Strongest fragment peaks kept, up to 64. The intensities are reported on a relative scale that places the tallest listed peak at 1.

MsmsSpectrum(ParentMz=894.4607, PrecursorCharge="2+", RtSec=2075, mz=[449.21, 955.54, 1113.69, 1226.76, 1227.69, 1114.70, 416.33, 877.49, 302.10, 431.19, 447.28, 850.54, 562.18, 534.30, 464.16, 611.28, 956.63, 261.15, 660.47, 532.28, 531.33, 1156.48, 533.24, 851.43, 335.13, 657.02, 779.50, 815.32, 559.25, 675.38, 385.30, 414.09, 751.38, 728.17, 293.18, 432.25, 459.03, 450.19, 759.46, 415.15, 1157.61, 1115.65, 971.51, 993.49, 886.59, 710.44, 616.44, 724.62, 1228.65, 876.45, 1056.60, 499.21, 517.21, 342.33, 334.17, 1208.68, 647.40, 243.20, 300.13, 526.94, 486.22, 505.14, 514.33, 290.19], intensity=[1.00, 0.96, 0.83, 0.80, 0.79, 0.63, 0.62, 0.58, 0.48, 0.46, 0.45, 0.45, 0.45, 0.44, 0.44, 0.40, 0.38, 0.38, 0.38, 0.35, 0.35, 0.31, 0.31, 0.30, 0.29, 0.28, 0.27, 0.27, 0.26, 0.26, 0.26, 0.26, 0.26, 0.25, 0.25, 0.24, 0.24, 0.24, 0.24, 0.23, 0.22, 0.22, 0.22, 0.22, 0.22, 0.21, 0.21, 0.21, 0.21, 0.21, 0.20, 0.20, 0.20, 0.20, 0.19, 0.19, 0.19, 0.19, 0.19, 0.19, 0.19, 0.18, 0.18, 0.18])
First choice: DGEM[+15.9949]IIGTPVVEN[+0.9840]AVVK
Conf.: 98%
Mods: oxidation on M4 and deamidation on N13
Elemental formula: C77H130N18O28S
Calculated monoisotopic mass: 1786.9023 Da
Precursor mass error: +2.6 ppm
Matched intensity: 44%
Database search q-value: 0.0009
Observed mass: 1786.907 Da
Residues whose order the peaks leave open: D1-E3, P9-V10, A14-K17
Fragment ions:
- 302.10: b3
- 416.33: y4
- 431.19: b4-18
- 449.21: b4
- 450.19: b4 iso1
- 514.33: y5-17
- 531.33: y5
- 534.30: a5
- 562.18: b5
- 647.40: a6
- 660.47: y6
- 675.38: b6
- 759.46: y7
- 815.32: b8-18
- 955.54: y9
- 956.63: y9 iso1
- 1056.60: y10
- 1113.69: y11
- 1114.70: y11 iso1
- 1226.76: y12

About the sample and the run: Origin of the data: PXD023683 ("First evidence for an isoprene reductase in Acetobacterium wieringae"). Recorded for this sample: organism: enrichment culture (Acetobacterium wieringae and Comamonas sp.); material: cells; medium: H2/bicarbonate minimal medium; treatment: isoprene; time: 10 days. Protein digestion was performed with trypsin. Fragment spectra were generated by HCD and measured on Orbitrap Fusion Lumos. Fragments were measured at unit resolution, so match them within 0.5 m/z.